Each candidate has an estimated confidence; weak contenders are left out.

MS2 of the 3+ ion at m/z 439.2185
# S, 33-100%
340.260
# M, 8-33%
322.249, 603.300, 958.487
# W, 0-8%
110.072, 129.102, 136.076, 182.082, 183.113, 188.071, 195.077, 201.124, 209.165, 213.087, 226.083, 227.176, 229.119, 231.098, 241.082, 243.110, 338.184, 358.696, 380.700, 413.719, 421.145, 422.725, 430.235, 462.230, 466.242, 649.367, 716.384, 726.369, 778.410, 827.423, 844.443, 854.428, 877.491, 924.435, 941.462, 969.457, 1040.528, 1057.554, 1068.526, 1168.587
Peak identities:
mz,ion
182.08,y1 +Y
338.18,y2 +R
466.24,y3 +Q
603.30,y4 +H
716.38,y5 +L
358.70,y5++
844.44,y6 +Q
422.73,y6++
958.49,y7 +N
1057.55,y8 +V
827.42,y6-NH3
941.46,y7-NH3
1040.53,y8-NH3
1168.59,y9-H2O
241.08,b2-H2O
231.10,a2
110.07,immonium H
136.08,immonium Y
Shortlist:
  EEVNQLHQRY	confident, 99%
Modified residues: none; Formula: C56H86N18O19; Calculated monoisotopic mass: 1314.6317 Da; Precursor error: +1.5 ppm; Cleavages seen: 8 of 9; Protein match: 2-acylglycerol O-acyltransferase 2 (MOGAT2, Q3SYC2); Observed mass: 1314.634 Da

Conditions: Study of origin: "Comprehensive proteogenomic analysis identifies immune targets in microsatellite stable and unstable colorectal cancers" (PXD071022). The sample was obtained from Homo sapiens. No digest: the peptides were measured without adding a protease. Instrument | Orbitrap Ascend.